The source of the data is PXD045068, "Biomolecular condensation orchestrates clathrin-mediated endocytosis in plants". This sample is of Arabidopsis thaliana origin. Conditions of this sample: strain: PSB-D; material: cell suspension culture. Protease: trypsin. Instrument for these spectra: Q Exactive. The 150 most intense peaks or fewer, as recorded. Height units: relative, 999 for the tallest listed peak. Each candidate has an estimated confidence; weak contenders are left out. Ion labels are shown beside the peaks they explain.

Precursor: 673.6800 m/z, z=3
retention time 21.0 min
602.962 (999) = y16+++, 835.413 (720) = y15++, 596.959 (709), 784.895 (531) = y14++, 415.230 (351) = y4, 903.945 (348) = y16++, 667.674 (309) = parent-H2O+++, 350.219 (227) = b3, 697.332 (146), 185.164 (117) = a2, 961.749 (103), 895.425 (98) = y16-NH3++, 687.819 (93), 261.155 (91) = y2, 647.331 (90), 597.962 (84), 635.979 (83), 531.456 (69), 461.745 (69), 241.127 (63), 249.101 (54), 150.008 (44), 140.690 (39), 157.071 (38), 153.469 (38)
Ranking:
* LVHTGPQREEEVTQPGNK - 90%
Monoisotopic mass: 2018.0181 Da; Precursor error: +0.0 ppm; Bonds covered: 5 of 17; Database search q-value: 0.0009; Order not fixed by the main ion series: L1-V2, G5-Q14, P15-G16, N17-K18